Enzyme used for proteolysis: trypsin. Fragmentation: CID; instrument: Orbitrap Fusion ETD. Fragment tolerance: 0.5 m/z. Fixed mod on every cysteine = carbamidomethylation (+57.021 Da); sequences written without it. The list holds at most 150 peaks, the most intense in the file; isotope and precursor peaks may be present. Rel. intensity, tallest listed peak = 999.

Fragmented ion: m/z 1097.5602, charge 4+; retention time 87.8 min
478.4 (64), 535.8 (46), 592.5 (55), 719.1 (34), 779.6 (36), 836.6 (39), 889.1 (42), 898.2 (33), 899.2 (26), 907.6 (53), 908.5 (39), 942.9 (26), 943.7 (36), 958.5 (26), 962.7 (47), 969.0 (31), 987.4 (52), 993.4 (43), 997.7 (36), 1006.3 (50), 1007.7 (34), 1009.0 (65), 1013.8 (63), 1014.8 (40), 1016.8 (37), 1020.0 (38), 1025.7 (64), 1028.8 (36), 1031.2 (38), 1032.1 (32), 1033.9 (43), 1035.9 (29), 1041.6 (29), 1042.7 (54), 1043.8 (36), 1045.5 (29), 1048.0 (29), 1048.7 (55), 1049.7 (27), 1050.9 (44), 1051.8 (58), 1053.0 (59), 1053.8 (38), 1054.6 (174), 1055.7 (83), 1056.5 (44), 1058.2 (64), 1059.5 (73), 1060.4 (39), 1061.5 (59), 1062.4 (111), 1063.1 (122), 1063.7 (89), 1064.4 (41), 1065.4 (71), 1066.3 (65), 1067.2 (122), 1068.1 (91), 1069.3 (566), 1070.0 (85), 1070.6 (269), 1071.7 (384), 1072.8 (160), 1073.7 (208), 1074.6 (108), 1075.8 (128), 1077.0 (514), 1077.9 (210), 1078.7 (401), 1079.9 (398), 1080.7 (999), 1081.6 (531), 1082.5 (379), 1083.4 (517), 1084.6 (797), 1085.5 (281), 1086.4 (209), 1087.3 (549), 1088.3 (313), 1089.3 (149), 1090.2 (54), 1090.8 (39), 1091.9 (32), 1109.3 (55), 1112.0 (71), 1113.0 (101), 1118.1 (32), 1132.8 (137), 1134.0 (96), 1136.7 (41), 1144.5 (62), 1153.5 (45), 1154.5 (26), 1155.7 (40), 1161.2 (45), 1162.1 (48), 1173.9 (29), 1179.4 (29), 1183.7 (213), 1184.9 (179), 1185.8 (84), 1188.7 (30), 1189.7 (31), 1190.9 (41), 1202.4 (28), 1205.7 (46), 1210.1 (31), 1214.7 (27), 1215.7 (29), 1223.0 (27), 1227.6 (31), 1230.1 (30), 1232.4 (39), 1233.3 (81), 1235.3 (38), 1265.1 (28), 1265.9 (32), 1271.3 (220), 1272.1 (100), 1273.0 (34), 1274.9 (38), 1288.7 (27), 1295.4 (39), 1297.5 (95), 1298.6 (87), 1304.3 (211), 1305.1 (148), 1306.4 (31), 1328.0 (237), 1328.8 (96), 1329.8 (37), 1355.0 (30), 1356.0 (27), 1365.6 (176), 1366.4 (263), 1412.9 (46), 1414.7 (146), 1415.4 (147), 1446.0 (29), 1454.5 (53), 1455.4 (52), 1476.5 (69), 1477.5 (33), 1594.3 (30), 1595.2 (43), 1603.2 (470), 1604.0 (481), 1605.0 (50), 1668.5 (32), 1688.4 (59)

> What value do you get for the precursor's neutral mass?
M = (m/z − 1.00728) × 4 = 4386.212 Da.

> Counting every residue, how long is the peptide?
It has 38 residues.

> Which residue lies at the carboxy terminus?
The residue is lysine (K).

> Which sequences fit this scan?
HLVIGMQYAGLPSINSLESIYNFCDKPWVFAQMVAIFK
Match probability: 0.98

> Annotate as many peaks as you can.
ion	m/z
y4+	478.4
y7+	836.6
y8+	907.6
y8+ M+1	908.5
y9+	1054.6
y9+ M+1	1055.7
b20++	1062.4
y27+++	1069.3
b10+	1070.6
y18++	1132.8
b11+	1183.7
b11+ M+1	1184.9
b33+++	1271.3
y21++	1297.5
b34+++	1304.3
b35+++	1328.0
b36+++	1365.6
b37+++	1414.7
y27++	1603.2

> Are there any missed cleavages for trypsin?
It has none.

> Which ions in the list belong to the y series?
y4, y7, y8, y9, y18, y21 and y27.

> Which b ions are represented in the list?
b10, b11, b20, b33, b34, b35, b36 and b37.

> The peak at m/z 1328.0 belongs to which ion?
m/z 1328.0: b35+++, the first 35 residues (HLVIGMQYAGLPSINSLESIYNFCDKPWVFAQMVA), charge 3+.